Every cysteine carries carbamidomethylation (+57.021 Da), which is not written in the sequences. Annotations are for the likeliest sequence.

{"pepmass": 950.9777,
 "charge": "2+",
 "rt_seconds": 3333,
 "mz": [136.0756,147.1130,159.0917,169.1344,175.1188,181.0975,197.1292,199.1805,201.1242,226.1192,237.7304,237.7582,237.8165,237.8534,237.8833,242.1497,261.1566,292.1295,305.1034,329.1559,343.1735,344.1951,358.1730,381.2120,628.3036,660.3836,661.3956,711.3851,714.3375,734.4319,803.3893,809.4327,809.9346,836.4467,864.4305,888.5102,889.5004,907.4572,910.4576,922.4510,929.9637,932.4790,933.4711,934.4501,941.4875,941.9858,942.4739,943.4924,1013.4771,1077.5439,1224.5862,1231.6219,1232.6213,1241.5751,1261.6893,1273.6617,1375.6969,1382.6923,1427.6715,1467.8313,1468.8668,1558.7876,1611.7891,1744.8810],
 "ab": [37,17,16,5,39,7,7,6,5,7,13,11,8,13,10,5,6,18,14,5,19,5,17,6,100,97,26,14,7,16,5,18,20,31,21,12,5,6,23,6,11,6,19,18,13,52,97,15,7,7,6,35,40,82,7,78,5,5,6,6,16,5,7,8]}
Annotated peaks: y1 = 175.1188 | y5 = 660.3836 | y7 = 888.5102 | y12 = 1273.6617 | y15 = 1558.7876 | y17 = 1744.8810 | b3 = 343.1735 | b6 = 628.3036 | b11 = 1013.4771 | b13 = 1241.5751 | b14 = 1427.6715 | b14(2+) = 714.3375 | y3-NH3 = 344.1951 | y17-NH3(2+) = 864.4305 | p-H2O(2+) = 941.9858 | p-NH3(2+) = 942.4739 | imm. W = 159.0917
Proposed peptides:
- RGEGIDAGAGELDWIVSR - good
Theoretical neutral mass: 1899.9439 Da | Error: -1.6 ppm | Explained intensity: 52% | Bond coverage: 7 of 17 | From protein: Achaete scute target 1 (PSYICH_LOCUS4680, A0A9P0CJ58) | Residues: 429-446 | Measured neutral mass: 1899.941 Da | Stretches of unproven order: G2-E3, G4-D6, A7-E11, L12-D13, I15-S17

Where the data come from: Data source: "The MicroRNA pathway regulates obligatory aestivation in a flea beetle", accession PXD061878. Biological source: Psylliodes chrysocephalus. Conditions of this sample: material: whole body, adult females (pool of 4). The protein sample was treated with trypsin for digestion. Spectra were recorded on Q Exactive using HCD fragmentation.